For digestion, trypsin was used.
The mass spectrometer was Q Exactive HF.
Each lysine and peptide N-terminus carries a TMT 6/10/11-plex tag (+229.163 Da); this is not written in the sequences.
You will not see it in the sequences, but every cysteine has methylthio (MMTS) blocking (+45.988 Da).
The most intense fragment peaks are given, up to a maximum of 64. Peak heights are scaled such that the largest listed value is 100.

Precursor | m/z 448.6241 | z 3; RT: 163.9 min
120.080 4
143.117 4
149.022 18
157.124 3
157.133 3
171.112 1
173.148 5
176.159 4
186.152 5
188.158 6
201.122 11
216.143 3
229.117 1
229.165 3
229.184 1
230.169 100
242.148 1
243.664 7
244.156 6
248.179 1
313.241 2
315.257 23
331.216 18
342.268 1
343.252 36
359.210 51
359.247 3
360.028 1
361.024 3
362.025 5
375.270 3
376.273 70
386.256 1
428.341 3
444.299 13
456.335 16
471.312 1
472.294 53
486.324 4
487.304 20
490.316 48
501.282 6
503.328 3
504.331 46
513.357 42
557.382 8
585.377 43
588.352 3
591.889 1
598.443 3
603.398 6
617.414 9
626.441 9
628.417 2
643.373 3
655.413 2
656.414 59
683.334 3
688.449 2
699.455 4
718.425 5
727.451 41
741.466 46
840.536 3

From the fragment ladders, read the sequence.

The precursor sits at m/z 448.6241 with charge 3+, so the neutral mass is 1342.850 Da.

From a start of water plus a proton (19.018), the y ions read from the C-terminal end:
y1 376.273: +357.255 = K(+229.16)
y2 504.331: +128.058 = Q
y3 617.414: +113.083 = L/I
y4 688.449: +71.035 = A
Spacing between the final y ion and MH+: 655.41 = an open gap

Reading the b ions from the N-terminus, with a proton (1.007) as the start:
b1 359.210: +358.203 = E with the terminal +229.16
b2 472.294: +113.084 = L/I
b3 585.377: +113.083 = L/I
b4 656.414: +71.037 = A
b5 727.451: +71.037 = A
b6 840.536: +113.085 = L/I
MH+ less water exceeds the last b ion by 485.31, corresponding to a gap that may be K(+229.16) + Q (this step gives no order)

Result: ELLAALQK, 1342.859 Da (calculated). The mass differences alone cannot distinguish L from I.

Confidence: secure, 99%
Fragment ions: 230.169 [cleaved tag]; 242.148 [internal LQ]; 244.156 [y_2-NH3++]; 331.216 [a_1]; 359.210 [b_1]; 359.247 [y_1-NH3]; 376.273 [y_1]; 444.299 [a_2]; 472.294 [b_2]; 486.324 [y_2-H2O]; 487.304 [y_2-NH3]; 504.331 [y_2]; 557.382 [a_3]; 585.377 [b_3]; 617.414 [y_3]; 628.417 [a_4]; 656.414 [b_4]; 688.449 [y_4]; 699.455 [a_5]; 727.451 [b_5]; 840.536 [b_6]